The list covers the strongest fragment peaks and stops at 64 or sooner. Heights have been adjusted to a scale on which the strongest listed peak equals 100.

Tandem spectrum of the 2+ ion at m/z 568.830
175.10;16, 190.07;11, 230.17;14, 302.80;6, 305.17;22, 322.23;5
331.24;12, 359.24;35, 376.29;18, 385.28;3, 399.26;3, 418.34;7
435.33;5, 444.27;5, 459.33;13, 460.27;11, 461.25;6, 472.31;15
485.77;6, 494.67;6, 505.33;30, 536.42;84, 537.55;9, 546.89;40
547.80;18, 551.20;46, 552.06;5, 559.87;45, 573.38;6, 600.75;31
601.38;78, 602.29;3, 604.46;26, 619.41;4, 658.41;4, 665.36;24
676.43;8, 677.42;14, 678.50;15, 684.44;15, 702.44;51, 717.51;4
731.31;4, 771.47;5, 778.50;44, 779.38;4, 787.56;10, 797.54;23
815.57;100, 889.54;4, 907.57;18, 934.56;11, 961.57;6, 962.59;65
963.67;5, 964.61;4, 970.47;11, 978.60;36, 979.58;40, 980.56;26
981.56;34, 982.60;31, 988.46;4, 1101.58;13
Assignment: [TMT6plex]-ELETLFR (confidence 99%)
Modifications: a TMT 6/10/11-plex tag on the N-terminus
Elemental formula: C49[13C]4H86N11[15N]O15
Bonds covered: 6 of 6
Protein match: T-cell surface glycoprotein CD1a (CD1A, P06126)
Residues: 82-88
Observed mass: 1135.645 Da
Fragment ions:
| m/z | ion |
|---|---|
| 175.10 | y1 |
| 305.17 | y2-NH3 |
| 322.23 | y2 |
| 331.24 | a1 |
| 359.24 | b1 |
| 418.34 | y3-NH3 |
| 435.33 | y3 |
| 444.27 | a2 |
| 472.31 | b2 |
| 536.42 | y4 |
| 537.55 | y4 isotope |
| 559.87 | parent-H2O 2+ |
| 573.38 | a3 |
| 601.38 | b3 |
| 602.29 | b3 isotope |
| 665.36 | y5 |
| 684.44 | b4-H2O |
| 702.44 | b4 |
| 778.50 | y6 |
| 779.38 | y6 isotope |
| 787.56 | a5 |
| 797.54 | b5-H2O |
| 815.57 | b5 |
| 934.56 | a6 |
| 962.59 | b6 |
| 963.67 | b6 isotope |

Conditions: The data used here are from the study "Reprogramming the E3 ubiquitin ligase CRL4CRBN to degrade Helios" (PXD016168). Biological source: Homo sapiens. Recorded for this sample: run type: fraction series; strain: Jurkat; material: cells; health: T-cell acute lymphoblastic leukemia cell line; time: 4 hours; tmt channels: vehicle (DMSO) x3, ALV1 1 µM, ALV2 1 µM; fraction: 22. enzyme=trypsin. Tandem mass spectra were obtained on Orbitrap Fusion Lumos by means of CID fragmentation. Expect fragment mass errors of up to 0.5 m/z.